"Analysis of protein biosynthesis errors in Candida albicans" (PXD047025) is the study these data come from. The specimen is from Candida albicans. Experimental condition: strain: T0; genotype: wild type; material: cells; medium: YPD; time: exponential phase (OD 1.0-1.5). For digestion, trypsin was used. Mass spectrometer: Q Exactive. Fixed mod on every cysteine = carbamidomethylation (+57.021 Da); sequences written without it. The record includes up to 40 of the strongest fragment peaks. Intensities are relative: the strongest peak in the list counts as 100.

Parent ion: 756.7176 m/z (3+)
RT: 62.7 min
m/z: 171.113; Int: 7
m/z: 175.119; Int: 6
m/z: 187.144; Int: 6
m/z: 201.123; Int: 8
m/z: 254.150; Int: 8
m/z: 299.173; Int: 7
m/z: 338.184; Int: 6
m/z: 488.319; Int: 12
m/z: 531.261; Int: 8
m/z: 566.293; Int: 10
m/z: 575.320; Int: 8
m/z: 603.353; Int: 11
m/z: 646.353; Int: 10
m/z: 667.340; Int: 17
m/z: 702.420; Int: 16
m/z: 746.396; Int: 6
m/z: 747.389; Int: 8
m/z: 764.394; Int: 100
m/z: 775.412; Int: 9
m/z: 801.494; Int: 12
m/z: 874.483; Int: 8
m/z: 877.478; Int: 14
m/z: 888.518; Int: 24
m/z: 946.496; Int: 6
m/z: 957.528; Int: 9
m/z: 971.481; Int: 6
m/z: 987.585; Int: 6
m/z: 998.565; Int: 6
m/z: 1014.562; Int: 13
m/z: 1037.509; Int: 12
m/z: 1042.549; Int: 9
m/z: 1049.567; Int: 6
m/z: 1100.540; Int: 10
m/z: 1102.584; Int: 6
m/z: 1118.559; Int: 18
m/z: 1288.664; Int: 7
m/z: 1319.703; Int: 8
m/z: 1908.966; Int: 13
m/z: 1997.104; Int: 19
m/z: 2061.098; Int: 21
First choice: IGQLDNKDSFICIPTGFQSK
Estimated probability: 90%
Modified residues: only the fixed ones | Formula: C100H158N26O32S | Precursor mass error: +2.4 ppm | Explained intensity: 37% | From protein: Ribose-5-phosphate isomerase (RKI1, Q5AJ92) | Position in protein: 45-64 | Species: Candida albicans | Measured neutral mass: 2267.131 Da | Stretches of unproven order: I1-G2, L4-S9, F10-I11, G16-K20
Peak annotations:
m/z: 171.113; Int: 7 b2
m/z: 175.119; Int: 6 n/a
m/z: 187.144; Int: 6 n/a
m/z: 201.123; Int: 8 n/a
m/z: 254.150; Int: 8 n/a
m/z: 299.173; Int: 7 b3
m/z: 338.184; Int: 6 n/a
m/z: 488.319; Int: 12 n/a
m/z: 531.261; Int: 8 n/a
m/z: 566.293; Int: 10 y5
m/z: 575.320; Int: 8 n/a
m/z: 603.353; Int: 11 n/a
m/z: 646.353; Int: 10 n/a
m/z: 667.340; Int: 17 y6
m/z: 702.420; Int: 16 n/a
m/z: 746.396; Int: 6 n/a
m/z: 747.389; Int: 8 n/a
m/z: 764.394; Int: 100 y7
m/z: 775.412; Int: 9 n/a
m/z: 801.494; Int: 12 n/a
m/z: 874.483; Int: 8 n/a
m/z: 877.478; Int: 14 y8
m/z: 888.518; Int: 24 n/a
m/z: 946.496; Int: 6 n/a
m/z: 957.528; Int: 9 n/a
m/z: 971.481; Int: 6 b9
m/z: 987.585; Int: 6 n/a
m/z: 998.565; Int: 6 n/a
m/z: 1014.562; Int: 13 n/a
m/z: 1037.509; Int: 12 y9
m/z: 1042.549; Int: 9 n/a
m/z: 1049.567; Int: 6 n/a
m/z: 1100.540; Int: 10 b10-H2O
m/z: 1102.584; Int: 6 n/a
m/z: 1118.559; Int: 18 n/a
m/z: 1288.664; Int: 7 n/a
m/z: 1319.703; Int: 8 n/a
m/z: 1908.966; Int: 13 n/a
m/z: 1997.104; Int: 19 n/a
m/z: 2061.098; Int: 21 n/a